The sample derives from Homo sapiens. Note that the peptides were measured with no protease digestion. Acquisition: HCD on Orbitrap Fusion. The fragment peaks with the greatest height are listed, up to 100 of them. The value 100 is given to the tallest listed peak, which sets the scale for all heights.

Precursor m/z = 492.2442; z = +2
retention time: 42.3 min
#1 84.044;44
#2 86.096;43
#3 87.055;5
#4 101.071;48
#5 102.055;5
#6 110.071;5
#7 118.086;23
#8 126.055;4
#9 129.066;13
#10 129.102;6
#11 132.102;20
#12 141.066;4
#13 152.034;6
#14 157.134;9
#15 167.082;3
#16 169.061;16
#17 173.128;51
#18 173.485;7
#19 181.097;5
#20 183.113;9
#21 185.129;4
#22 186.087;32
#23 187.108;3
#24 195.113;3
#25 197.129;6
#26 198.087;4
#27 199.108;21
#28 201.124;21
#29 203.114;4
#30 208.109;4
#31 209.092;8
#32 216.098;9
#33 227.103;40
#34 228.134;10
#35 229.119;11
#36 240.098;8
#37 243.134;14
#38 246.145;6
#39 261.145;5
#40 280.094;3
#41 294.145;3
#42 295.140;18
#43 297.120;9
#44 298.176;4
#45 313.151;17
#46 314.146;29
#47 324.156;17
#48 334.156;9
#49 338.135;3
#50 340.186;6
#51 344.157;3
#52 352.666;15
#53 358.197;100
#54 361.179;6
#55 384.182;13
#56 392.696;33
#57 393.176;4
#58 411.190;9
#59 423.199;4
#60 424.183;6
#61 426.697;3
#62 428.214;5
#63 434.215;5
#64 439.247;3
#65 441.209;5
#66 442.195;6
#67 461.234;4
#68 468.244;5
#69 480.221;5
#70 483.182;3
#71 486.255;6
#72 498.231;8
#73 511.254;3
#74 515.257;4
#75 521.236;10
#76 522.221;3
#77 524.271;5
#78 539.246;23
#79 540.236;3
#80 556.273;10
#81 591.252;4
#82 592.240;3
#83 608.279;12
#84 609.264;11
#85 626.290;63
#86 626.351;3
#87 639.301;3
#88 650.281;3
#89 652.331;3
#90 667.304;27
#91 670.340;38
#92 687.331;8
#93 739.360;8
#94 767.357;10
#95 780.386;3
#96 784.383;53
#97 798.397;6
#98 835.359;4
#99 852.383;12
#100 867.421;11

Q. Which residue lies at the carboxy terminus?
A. That is leucine or isoleucine (L/I).

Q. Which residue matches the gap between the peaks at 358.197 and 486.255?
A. Taking the difference yields 128.058, in agreement with glutamine (Q), residue mass 128.059.

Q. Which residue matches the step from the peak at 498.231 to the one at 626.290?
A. gap=128.059; residue=glutamine (Q); residue mass=128.059

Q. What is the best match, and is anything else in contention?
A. GQQPSQPEL
Confidence in the match: almost certain
Other possibilities: none close

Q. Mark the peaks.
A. 132.102: y1, 261.145: y2, 358.197: y3, 486.255: y4, 670.340: y6, 798.397: y7, 186.087: b2, 314.146: b3, 498.231: b5, 626.290: b6, 852.383: b8, 243.134: y2-H2O, 340.186: y3-H2O, 468.244: y4-H2O, 652.331: y6-H2O, 780.386: y7-H2O, 169.061: b2-NH3, 297.120: b3-NH3, 480.221: b5-H2O, 608.279: b6-H2O, 609.264: b6-NH3, 835.359: b8-NH3, 295.140: int QPS-H2O, 313.151: int QPS, 441.209: int QQPS, 442.195: int SQPE, 539.246: int PSQPE, 84.044: imm E-H2O, 86.096: imm L/I, 101.071: imm Q, 102.055: imm E
Likely interfering peptide: SLPPESQQV (2+, m/z 492.75): 118.086: y1, 201.124: b2, 246.145: y2, 298.176: b3, 461.234: y4, 524.271: b5, 687.331: y6, 739.360: b7, 784.383: y7, 867.421: b8